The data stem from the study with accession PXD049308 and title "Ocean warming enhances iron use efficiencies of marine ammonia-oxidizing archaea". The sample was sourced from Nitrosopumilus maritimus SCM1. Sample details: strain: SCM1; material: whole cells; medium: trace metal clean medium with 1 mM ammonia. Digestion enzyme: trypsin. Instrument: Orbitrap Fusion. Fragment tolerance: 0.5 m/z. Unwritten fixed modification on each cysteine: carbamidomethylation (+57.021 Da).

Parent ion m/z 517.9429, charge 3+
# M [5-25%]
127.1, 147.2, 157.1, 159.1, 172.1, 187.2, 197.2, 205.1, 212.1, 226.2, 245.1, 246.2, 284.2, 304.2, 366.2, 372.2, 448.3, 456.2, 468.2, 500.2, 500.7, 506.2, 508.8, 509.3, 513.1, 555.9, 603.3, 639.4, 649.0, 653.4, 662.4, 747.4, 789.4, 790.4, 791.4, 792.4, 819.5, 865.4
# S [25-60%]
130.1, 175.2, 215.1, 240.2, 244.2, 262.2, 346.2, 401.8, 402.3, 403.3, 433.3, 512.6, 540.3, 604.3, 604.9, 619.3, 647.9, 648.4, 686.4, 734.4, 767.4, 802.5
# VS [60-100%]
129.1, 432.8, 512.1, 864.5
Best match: EKSPAESHAEVIVR
Certainty: 0.75
Competing matches: VAIIPSCYDLSSVK (confidence 0.05)
Ion assignments, taking the likeliest candidate: 157.1 (y1-H2O); 175.2 (y1); 456.2 (y8++); 512.1 (prec-H2O+++); 555.9 (y10++); 604.3 (y11++); 647.9 (y12++); 686.4 (y6)